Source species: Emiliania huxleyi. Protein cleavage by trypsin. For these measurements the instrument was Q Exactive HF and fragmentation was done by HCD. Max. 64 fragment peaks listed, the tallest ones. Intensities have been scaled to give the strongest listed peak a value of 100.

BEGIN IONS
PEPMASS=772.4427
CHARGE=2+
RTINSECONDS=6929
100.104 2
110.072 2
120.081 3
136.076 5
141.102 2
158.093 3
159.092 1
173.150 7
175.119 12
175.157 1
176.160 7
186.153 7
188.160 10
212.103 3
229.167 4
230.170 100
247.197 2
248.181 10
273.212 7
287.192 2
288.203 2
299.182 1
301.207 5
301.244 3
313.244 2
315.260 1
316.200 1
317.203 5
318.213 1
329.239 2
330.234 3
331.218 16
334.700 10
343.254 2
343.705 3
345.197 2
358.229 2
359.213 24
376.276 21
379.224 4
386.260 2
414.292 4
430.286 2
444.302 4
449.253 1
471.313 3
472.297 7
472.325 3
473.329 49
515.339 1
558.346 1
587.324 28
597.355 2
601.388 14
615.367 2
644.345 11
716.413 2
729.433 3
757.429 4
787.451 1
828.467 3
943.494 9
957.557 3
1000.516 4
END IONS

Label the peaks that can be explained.
376.276 = y1 +K[TMT6plex]; 473.329 = y2 +P; 601.388 = y4 +GA; 716.413 = y5 +D; 787.451 = y6 +A; 957.557 = y8 +GL; 359.213 = b1 +[TMT6plex]-E; 472.297 = b2 +L; 587.324 = b3 +D; 644.345 = b4 +G; 757.429 = b5 +L; 828.467 = b6 +A; 943.494 = b7 +D; 1000.516 = b8 +G; 331.218 = a1; 444.302 = a2; 729.433 = a5; 230.170 = whole tag

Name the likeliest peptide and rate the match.
[TMT6plex]-ELDGLADGAPK[TMT6plex]
Match confidence: 99%
Alternative assignments: none

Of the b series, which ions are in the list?
b1, b2, b3, b4, b5, b6, b7 and b8.

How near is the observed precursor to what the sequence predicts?
From the calculated m/z, 772.4402, an error of +3.2 ppm follows.

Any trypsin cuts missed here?
The peptide contains none.